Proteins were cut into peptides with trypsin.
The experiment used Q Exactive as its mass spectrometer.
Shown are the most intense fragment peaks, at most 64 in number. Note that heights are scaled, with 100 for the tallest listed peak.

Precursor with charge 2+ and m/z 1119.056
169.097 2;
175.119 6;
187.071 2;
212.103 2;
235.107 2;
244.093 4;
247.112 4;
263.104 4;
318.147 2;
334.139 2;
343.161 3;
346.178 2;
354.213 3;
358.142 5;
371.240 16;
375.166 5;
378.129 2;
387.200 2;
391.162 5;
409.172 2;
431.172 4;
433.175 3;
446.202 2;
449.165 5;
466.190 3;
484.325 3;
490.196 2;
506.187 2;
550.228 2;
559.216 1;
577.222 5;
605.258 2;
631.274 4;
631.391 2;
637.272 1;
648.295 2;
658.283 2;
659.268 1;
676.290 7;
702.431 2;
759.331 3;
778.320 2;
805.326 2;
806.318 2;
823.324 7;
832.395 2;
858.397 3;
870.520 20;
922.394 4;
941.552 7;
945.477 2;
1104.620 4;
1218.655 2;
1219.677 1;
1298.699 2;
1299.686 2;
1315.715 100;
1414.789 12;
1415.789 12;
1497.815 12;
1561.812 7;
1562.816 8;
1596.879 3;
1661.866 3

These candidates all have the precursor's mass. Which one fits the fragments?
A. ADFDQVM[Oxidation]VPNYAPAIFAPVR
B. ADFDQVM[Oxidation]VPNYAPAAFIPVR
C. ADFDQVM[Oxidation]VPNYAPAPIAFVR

B, i.e. ADFDQVM[Oxidation]VPNYAPAAFIPVR. Matches among the b and y ions: 17 for A, 19 for B and 16 for C.

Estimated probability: 99%
Annotation:
- 169.097: internal AP
- 175.119: y1
- 187.071: b2
- 212.103: internal PN
- 235.107: internal YA
- 244.093: internal DQ
- 247.112: internal VM[Oxidation]
- 263.104: internal DF
- 334.139: b3
- 343.161: internal DQV
- 346.178: internal VM[Oxidation]V
- 354.213: y3-NH3
- 371.240: y3
- 375.166: internal QVM[Oxidation]
- 378.129: internal DFD
- 387.200: internal PAAF
- 391.162: internal FDQ
- 446.202: internal PNYA
- 449.165: b4
- 484.325: y4
- 490.196: internal DQVM[Oxidation]
- 506.187: internal DFDQ
- 559.216: b5-H2O
- 577.222: b5
- 631.391: y5
- 648.295: a6
- 658.283: b6-H2O
- 659.268: b6-NH3
- 676.290: b6
- 702.431: y6
- 759.331: b7-CH4SO
- 805.326: b7-H2O
- 823.324: b7
- 858.397: b8-CH4SO
- 870.520: y8
- 922.394: b8
- 941.552: y9
- 1104.620: y10
- 1218.655: y11
- 1298.699: y12-NH3
- 1315.715: y12
- 1414.789: y13
- 1415.789: y13 13C
- 1497.815: y14-CH4SO
- 1561.812: y14
- 1562.816: y14 13C
- 1596.879: y15-CH4SO